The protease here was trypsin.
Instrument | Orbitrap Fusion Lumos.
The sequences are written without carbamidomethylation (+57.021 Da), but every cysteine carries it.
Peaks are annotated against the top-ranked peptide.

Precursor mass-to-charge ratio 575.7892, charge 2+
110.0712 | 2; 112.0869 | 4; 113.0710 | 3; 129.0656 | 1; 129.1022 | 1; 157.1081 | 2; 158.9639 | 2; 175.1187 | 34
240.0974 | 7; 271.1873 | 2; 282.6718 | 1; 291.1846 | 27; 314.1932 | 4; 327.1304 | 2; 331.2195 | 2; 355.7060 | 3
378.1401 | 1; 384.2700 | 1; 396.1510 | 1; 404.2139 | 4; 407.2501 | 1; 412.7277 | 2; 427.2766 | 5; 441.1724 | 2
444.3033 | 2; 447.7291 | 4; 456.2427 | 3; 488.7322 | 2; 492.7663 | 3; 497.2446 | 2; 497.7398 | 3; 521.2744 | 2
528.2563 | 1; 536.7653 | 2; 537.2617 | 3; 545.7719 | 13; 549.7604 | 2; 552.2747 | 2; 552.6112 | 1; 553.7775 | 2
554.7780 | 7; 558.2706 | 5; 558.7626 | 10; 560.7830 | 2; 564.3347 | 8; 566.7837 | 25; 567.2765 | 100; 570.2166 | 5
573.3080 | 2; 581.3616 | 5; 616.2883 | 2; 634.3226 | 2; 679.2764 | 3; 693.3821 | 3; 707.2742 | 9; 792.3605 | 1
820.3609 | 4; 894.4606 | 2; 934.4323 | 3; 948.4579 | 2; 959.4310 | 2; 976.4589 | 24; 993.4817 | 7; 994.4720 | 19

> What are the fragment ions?
110.0712 -> immonium H; 112.0869 -> immonium R-NH3; 157.1081 -> y_1-H2O; 175.1187 -> y_1; 240.0974 -> b_2; 282.6718 -> y_4-NH3++; 291.1846 -> y_4++; 314.1932 -> y_2-NH3; 327.1304 -> b_3; 331.2195 -> y_2; 355.7060 -> y_5++; 404.2139 -> y_6-NH3++; 407.2501 -> internal-HLR; 412.7277 -> y_6++; 427.2766 -> y_3-NH3; 441.1724 -> b_4; 444.3033 -> y_3; 447.7291 -> y_7-NH3++; 456.2427 -> y_7++; 488.7322 -> b_8++; 564.3347 -> y_4-NH3; 566.7837 -> parent-H2O++; 567.2765 -> parent-NH3++; 570.2166 -> b_5; 581.3616 -> y_4; 679.2764 -> a_6; 693.3821 -> y_5-NH3; 707.2742 -> b_6; 792.3605 -> a_7; 820.3609 -> b_7; 894.4606 -> y_7-NH3; 948.4579 -> a_8; 959.4310 -> b_8-NH3; 976.4589 -> b_8

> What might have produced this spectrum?
[-17.0265]-QQSNEHLRR, probability 0.99

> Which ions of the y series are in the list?
y1, y2, y3, y4, y5, y6 and y7.

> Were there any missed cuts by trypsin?
Yes, 1; the enzyme did not cut after R8.